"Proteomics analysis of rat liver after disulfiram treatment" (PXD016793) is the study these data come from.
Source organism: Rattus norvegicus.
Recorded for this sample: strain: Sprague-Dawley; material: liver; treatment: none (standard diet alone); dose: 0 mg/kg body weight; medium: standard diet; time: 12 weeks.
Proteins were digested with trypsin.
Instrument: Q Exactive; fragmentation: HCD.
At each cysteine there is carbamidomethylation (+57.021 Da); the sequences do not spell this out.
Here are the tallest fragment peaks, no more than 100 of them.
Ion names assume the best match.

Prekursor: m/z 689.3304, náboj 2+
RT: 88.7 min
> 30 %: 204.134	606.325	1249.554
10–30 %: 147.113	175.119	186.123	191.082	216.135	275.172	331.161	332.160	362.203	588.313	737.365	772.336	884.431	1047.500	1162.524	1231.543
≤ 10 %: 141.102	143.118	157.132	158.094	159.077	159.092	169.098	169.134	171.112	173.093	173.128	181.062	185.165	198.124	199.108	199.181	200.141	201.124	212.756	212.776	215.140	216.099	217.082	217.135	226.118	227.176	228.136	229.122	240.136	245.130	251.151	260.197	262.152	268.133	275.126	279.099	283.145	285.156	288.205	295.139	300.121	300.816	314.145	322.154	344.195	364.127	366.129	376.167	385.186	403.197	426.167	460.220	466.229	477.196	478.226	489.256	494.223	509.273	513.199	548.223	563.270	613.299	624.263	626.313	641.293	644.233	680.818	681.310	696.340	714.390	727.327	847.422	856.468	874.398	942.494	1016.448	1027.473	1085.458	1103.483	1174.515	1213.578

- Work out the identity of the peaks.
  147.113 = y1+; 159.077 = internal SA; 186.123 = y2-H2O+; 198.124 = b2-H2O+; 199.108 = b2-NH3+; 204.134 = y2+; 216.099 = internal SAG; 216.135 = b2+; 217.135 = internal PF-CO; 245.130 = internal PF; 275.172 = y3+; 279.099 = internal DY; 331.161 = b3+; 332.160 = internal PFS; 344.195 = y4-H2O+; 362.203 = y4+; 366.129 = internal SDY; 376.167 = internal FMP; 403.197 = internal PFSA; 426.167 = internal DYF; 460.220 = internal PFSAG; 466.229 = a4+; 477.196 = b4-NH3+; 494.223 = b4+; 509.273 = y5+; 513.199 = internal SDYF; 588.313 = y6-H2O+; 606.325 = y6+; 613.299 = a5+; 624.263 = b5-NH3+; 641.293 = b5+; 680.818 = prec-NH3++; 737.365 = y7+; 772.336 = b6+; 884.431 = y8+; 1016.448 = b8+; 1047.500 = y9+; 1103.483 = b9+; 1162.524 = y10+; 1174.515 = b10+; 1231.543 = b11+; 1249.554 = y11+

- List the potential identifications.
  KSDYFMPFSAGK
Probability correct: 99%

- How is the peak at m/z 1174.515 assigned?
  At m/z 1174.515: b10+, corresponding to the first 10 residues (KSDYFMPFSA), charge 1+.

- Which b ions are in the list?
  b2, b3, b4, b5, b6, b8, b9, b10 and b11.

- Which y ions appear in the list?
  y1, y2, y3, y4, y5, y6, y7, y8, y9, y10 and y11.